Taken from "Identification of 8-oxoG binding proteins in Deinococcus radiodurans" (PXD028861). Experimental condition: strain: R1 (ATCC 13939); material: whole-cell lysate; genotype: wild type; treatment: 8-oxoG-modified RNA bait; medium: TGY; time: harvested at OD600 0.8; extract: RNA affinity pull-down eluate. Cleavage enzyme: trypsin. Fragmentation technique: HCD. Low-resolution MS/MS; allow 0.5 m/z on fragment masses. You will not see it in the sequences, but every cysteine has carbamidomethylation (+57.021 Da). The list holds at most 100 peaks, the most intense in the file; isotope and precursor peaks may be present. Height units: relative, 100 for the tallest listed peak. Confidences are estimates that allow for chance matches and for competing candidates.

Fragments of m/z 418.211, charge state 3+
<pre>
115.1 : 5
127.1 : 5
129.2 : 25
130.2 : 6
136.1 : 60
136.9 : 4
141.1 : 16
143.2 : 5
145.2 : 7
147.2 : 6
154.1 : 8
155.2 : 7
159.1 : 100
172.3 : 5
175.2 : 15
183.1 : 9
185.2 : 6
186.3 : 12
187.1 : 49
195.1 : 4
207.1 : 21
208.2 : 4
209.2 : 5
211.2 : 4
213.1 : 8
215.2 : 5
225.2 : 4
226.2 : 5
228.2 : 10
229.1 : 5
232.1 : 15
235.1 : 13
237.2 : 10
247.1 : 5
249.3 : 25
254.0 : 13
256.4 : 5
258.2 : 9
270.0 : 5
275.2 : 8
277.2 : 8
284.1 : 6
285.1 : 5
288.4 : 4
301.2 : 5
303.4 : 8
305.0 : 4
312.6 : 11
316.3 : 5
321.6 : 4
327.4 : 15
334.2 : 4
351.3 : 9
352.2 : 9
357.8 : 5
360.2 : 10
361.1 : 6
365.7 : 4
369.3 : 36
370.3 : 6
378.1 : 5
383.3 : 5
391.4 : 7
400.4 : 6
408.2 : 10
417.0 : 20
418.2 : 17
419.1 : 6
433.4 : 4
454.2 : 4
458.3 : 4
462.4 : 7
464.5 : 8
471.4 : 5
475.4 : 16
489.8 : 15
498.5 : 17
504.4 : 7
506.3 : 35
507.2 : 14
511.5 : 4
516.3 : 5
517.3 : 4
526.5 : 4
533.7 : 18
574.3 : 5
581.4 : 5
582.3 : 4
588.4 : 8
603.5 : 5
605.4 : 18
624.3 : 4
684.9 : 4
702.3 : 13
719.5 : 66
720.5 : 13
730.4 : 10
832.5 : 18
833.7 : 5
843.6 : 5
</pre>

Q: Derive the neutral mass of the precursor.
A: Neutral mass: 1251.611 Da; formula: (m/z − 1.00728) × 3.

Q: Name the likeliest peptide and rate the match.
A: DAAYINVHHGR
Posterior probability: 99%

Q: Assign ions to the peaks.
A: 159.1 = a2, 719.5 = y6, 136.1 = imm(Y), 187.1 = b2, 369.3 = y3, 506.3 = y4, 832.5 = y7, 605.4 = y5, 498.5 = y8^2, 232.1 = y2, 175.2 = y1, 507.2 = y4 13C, 720.5 = y6 13C, 360.2 = y6^2, 258.2 = b3, 351.3 = y3-18, 303.4 = y5^2, 370.3 = y3 13C, 215.2 = y2-17, 833.7 = y7 13C